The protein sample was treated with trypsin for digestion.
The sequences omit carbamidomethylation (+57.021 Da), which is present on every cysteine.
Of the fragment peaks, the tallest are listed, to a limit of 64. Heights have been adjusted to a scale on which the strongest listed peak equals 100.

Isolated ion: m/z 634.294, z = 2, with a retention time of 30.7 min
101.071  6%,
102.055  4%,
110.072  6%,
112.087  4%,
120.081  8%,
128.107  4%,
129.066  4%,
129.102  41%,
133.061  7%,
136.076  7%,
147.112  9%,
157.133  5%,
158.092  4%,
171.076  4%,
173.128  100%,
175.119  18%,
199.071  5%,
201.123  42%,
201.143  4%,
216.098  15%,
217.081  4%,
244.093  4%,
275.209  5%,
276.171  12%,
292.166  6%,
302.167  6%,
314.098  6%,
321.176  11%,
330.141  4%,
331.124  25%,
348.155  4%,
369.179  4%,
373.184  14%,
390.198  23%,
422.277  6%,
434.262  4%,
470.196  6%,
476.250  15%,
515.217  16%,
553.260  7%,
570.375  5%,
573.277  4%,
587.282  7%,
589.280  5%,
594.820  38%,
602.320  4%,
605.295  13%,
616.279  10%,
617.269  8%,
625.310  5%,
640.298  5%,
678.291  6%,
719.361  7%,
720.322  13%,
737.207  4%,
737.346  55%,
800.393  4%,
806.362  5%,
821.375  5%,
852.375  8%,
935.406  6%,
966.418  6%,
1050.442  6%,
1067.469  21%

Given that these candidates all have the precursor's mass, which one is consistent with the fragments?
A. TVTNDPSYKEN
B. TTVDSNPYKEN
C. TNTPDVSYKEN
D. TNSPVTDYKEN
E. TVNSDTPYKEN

TVTNDPSYKEN, candidate A. Matched b and y ions: 11 for A, 5 for B, 5 for C, 4 for D and 5 for E.

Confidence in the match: 99%
Ions assigned: 102.055 -> E immonium; 133.061 -> y(1); 136.076 -> Y immonium; 173.128 -> a(2); 201.123 -> b(2); 216.098 -> internal TN; 244.093 -> y(2)-H2O; 292.166 -> internal YK; 302.167 -> b(3); 331.124 -> internal TND; 348.155 -> internal PSY; 369.179 -> y(6)^2+; 390.198 -> y(3); 476.250 -> internal PSYK; 553.260 -> y(4); 605.295 -> internal PSYKE; 640.298 -> y(5); 720.322 -> y(6)-NH3; 737.346 -> y(6); 852.375 -> y(7); 966.418 -> y(8); 1050.442 -> y(9)-NH3; 1067.469 -> y(9)